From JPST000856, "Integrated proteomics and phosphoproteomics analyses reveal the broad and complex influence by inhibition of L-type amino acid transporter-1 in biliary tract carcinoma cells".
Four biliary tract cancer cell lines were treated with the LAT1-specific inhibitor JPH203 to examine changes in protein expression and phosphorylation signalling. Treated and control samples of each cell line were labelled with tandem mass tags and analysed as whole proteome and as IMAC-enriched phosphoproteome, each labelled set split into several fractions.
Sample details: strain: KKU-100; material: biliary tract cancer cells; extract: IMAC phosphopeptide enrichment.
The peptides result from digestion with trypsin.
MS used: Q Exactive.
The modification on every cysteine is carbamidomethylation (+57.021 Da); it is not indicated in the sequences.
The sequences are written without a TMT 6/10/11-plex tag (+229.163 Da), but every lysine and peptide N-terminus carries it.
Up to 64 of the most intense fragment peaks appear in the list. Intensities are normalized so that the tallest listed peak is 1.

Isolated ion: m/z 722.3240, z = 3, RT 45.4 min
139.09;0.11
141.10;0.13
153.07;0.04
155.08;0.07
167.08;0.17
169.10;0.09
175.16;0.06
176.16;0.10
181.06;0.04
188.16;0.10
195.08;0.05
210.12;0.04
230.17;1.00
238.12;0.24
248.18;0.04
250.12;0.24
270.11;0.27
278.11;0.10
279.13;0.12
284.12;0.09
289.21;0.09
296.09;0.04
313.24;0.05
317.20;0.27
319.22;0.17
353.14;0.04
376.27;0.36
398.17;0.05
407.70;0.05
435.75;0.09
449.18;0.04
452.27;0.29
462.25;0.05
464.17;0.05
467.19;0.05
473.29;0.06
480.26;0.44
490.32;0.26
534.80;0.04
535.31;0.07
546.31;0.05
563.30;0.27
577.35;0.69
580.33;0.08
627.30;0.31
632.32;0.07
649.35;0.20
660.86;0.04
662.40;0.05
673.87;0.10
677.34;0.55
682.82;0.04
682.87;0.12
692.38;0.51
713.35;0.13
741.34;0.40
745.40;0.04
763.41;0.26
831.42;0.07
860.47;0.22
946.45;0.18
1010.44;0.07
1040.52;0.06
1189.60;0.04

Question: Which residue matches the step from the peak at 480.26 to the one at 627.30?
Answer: The spacing of 147.04 matches methionine (M) with oxidation, whose residue mass is 147.04.

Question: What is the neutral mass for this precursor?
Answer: The calculation (m/z − 1.00728) × 3 returns 2163.950 Da.

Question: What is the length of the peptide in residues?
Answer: 15 residues long.

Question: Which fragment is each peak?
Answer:
  376.27 y_1+
  490.32 y_2+
  577.35 y_3+
  692.38 y_4+
  763.41 y_5+
  860.47 y_6+
  317.20 b_1+
  480.26 b_2+
  627.30 b_3+
  741.34 b_4+
  1010.44 b_7+
  473.29 y_2-NH3+
  745.40 y_5-H2O+
  462.25 b_2-H2O+
  563.30 b_3-CH4SO+
  677.34 b_4-CH4SO+
  831.42 b_6-CH4SO+
  946.45 b_7-CH4SO+
  289.21 a_1+
  452.27 a_2+
  713.35 a_4+
  141.10 int. PA-CO
  155.08 int. PG
  169.10 int. PA
  270.11 int. PGD
  284.12 int. PAD
  398.17 int. PGDQ
  230.17 tag ion

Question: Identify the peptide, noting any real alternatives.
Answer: SYM[Oxidation]NPGDQS[Phospho]PADSNK
Confidence in the match: 99%
Other candidates: -